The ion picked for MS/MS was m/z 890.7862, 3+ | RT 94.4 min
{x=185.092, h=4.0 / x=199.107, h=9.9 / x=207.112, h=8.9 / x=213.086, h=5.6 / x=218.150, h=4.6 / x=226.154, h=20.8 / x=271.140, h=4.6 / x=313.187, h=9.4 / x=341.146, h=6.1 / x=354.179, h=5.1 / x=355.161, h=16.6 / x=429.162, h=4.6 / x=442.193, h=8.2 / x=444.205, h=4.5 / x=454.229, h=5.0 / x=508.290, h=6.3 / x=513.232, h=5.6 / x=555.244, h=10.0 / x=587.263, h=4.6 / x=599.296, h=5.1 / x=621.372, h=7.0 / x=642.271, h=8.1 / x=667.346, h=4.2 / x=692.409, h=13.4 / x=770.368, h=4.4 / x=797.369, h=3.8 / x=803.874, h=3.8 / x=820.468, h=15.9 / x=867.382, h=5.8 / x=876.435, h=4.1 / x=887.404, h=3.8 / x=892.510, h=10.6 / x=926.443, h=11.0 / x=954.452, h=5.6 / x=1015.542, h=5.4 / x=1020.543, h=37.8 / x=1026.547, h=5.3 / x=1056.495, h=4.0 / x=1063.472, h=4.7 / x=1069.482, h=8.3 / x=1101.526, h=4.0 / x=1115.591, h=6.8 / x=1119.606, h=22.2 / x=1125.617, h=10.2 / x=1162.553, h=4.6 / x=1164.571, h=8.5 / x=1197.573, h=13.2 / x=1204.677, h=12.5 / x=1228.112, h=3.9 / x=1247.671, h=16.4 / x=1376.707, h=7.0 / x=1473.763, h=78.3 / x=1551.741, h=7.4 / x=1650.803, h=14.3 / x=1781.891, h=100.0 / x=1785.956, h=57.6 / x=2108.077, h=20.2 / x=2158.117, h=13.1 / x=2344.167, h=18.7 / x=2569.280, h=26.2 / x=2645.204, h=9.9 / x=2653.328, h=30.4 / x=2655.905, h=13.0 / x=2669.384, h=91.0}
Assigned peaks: 508.290 (y4), 621.372 (y5), 692.409 (y6), 820.468 (y7), 1020.543 (y9), 1119.606 (y10), 1247.671 (y11), 1376.707 (y12), 1473.763 (y13), 1785.956 (y16), 2158.117 (y19), 2344.167 (y21), 2569.280 (y23), 199.107 (b2), 442.193 (b4), 513.232 (b5), 642.271 (b6), 770.368 (b7), 1069.482 (b10), 1197.573 (b11), 599.296 (b11 2+), 1551.741 (b14), 1650.803 (b15), 1228.112 (y22-NH3 2+), 867.382 (b8-H2O), 185.092 (PS internal), 213.086 (DP internal), 226.154 (KP internal), 271.140 (AQA internal), 313.187 (PSK internal), 341.146 (PQD internal), 355.161 (PEQ internal), 454.229 (PEQV internal)
ID: TPQDAEKDPSKPEQVEAQALSVFR 99%
PTMs: none | Formula: C115H184N32O41 | Calculated monoisotopic mass: 2669.3297 Da | Precursor error: +2.7 ppm | Intensity explained: 54% | Measured neutral mass: 2669.337 Da

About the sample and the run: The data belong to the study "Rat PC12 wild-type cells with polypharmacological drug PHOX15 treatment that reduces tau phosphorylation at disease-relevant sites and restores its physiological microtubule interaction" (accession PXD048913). organism=Rattus norvegicus. The sample was digested using trypsin. Mass spectrometer: Q Exactive.